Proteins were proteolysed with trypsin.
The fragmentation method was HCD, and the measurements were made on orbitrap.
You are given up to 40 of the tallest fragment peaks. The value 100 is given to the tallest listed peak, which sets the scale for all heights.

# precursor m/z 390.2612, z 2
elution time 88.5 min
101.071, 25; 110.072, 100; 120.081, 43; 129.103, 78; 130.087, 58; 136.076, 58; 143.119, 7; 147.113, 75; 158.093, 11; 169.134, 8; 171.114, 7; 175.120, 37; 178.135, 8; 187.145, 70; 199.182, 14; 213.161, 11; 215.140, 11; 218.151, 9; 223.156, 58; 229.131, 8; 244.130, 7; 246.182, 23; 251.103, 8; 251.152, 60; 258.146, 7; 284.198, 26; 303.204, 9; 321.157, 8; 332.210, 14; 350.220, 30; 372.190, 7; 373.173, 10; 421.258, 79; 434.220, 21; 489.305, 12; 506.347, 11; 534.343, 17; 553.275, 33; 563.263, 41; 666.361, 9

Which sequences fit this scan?
HLVAIVK
Assignment confidence: almost certain, 98%
Also possible: n/a

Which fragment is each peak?
147.11: y1
246.18: y2
251.15: b2
350.22: b3
421.26: b4
534.34: b5
129.10: y1-H2O
130.09: y1-NH3
332.21: b3-H2O
223.16: a2
506.35: a5
143.12: int(VA-CO)
171.11: int(VA)
213.16: int(LV)
284.20: int(LVA)
110.07: immonium H

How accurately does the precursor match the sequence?
Referenced to the computed m/z of 390.2605, the error is +1.7 ppm.

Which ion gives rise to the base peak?
Ion: immonium H. m/z: 110.072. Corresponds to the immonium ion of histidine.

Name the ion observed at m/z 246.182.
m/z: 246.182 | Ion: y2 | Description: the last 2 residues (VK), charge 1+